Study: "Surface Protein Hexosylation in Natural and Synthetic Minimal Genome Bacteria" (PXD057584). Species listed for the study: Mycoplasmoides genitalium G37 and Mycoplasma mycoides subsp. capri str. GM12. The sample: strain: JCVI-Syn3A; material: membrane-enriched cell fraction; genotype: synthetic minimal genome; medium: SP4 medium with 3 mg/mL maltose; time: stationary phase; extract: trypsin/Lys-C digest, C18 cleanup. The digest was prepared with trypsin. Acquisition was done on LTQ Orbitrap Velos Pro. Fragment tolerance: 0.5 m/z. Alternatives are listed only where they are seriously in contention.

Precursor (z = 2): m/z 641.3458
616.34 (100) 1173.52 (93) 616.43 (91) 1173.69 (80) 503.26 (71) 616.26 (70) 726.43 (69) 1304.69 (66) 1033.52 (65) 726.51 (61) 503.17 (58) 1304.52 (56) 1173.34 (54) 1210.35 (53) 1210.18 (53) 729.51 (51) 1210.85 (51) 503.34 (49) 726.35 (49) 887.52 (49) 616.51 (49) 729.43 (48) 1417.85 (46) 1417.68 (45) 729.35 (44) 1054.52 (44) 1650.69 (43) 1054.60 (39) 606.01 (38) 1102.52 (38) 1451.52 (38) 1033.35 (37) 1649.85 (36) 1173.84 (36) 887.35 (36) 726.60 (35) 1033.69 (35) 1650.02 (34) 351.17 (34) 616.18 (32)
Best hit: INDNVYLVFGK, probability 90%
PTMs: none; Elemental formula: C60H92N14O17; Monoisotopic mass: 1280.6765 Da; Intensity explained: 7%; Backbone bonds with an ion: 3 of 10; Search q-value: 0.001; Protein: Putative tRNA (cytidine(34)-2'-O)-methyltransferase (TS59_0677, A0AAE2EJ41); Measured neutral mass: 1280.677 Da
Interpreted peaks: 351.17 is y3 | 726.43 is y6 | 1054.52 is y9